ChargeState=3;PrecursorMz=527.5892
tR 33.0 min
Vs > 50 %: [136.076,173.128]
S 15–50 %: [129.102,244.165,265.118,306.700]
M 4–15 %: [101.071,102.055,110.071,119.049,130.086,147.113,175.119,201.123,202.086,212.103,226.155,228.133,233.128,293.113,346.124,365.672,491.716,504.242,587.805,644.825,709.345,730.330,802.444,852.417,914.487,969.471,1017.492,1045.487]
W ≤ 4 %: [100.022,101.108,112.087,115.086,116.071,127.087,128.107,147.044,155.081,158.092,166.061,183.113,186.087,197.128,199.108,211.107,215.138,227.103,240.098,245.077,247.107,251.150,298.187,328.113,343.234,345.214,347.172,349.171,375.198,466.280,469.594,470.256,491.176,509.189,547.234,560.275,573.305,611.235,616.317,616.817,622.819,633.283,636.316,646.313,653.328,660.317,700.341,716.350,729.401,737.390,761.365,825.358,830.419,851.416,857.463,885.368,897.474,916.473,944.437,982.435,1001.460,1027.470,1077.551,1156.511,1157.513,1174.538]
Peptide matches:
* YEGGPYGQRPMTPK (confidence 99%)
Modified residues: none; Formula: C70H105N19O21S; Mass error: +0.3 ppm; Bond coverage: 12 of 13; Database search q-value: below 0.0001
Peak labels:
136.076	imm. Y
244.165	y2+
265.118	a2+
129.102	y1-H2O+
644.825	y12++
147.113	y1+
226.155	y2-H2O+
914.487	y8+
587.805	y10++
101.071	imm. Q
293.113	b2+
212.103	int GGP
102.055	imm. E
130.086	y1-NH3+
709.345	y13++
700.341	y13-H2O++
636.316	y12-NH3++
1077.551	y9+
155.081	int GP
616.817	y11++ M+1
199.108	int TP
345.214	y3+
616.317	y11++
729.401	y6+
101.108	imm. K
112.087	imm. R-NH3
573.305	y5+
857.463	y7+
158.092	int GQ-CO
127.087	int GP-CO
186.087	int GQ

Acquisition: organism=Drosophila melanogaster. The enzyme used for digestion was trypsin. Data were collected with HCD fragmentation on Q Exactive.